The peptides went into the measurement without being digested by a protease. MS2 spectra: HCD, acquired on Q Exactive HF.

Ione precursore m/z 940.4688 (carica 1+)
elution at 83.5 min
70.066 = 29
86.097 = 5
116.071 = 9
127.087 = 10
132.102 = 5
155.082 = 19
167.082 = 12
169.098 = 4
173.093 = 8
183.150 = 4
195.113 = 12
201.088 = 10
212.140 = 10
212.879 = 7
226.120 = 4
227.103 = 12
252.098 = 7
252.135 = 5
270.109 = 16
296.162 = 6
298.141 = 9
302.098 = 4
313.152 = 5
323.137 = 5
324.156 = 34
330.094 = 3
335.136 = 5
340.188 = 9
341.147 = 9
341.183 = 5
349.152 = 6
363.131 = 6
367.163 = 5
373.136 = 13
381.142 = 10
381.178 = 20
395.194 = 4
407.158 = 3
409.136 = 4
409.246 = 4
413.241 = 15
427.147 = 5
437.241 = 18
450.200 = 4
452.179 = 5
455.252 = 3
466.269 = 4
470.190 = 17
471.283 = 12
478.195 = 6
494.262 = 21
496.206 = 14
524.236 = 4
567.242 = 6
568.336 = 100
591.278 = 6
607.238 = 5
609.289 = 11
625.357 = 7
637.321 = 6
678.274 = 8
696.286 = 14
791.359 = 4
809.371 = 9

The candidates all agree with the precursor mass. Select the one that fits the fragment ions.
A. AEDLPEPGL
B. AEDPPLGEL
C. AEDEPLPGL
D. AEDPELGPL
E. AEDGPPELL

Candidate E: AEDGPPELL. Ion matches (b and y): 4 for A, 4 for B, 4 for C, 4 for D and 10 for E.

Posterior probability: 0.99
Explained peaks:
Imm-P 70.066
Imm-L/I 86.097
y1 132.102
a2 173.093
b2 201.088
internal GPP 252.135
internal DGP 270.109
internal EDG 302.098
internal PPE 324.156
internal PEL 340.188
internal DGPP 367.163
b4 373.136
internal GPPE 381.178
internal PPEL 437.241
b5-H2O 452.179
b5 470.190
y4 471.283
b6 567.242
y5 568.336
y6 625.357
b7-H2O 678.274
b7 696.286
b8-H2O 791.359
b8 809.371